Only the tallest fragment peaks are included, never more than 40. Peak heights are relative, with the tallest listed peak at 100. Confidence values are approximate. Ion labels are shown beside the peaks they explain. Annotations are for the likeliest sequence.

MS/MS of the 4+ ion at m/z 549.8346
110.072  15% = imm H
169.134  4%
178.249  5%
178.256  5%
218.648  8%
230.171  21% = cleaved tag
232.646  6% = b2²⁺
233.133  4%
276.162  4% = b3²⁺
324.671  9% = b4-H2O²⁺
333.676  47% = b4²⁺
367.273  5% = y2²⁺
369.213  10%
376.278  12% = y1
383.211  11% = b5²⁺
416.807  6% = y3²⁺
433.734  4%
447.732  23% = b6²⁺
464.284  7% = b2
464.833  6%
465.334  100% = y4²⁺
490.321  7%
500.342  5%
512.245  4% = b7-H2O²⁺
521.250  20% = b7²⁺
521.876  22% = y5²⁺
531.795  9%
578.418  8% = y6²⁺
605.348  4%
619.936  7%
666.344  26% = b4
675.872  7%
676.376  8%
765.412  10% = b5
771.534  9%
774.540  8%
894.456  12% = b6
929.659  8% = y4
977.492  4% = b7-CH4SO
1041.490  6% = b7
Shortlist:
1. (tmt)-PHSDVEM(ox)ILPVK(tmt)K(tmt): 0.99
PTMs: a TMT 6/10/11-plex tag on the N-terminus, oxidation on M7, a TMT 6/10/11-plex tag on K12 and a TMT 6/10/11-plex tag on K13 | Elemental formula: C91[13C]12H173N20[15N]3O26S | Calculated mass: 2195.2956 Da | Intensity explained: 78% | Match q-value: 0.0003 | Protein's organism: Desulfitobacterium hafniense | Order not fixed by the main ion series: P1-H2

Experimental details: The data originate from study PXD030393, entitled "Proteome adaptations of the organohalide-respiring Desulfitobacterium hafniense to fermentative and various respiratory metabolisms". The sample was obtained from Desulfitobacterium hafniense DCB-2. Protease used: trypsin. Run on Orbitrap Fusion Lumos, fragmented with HCD.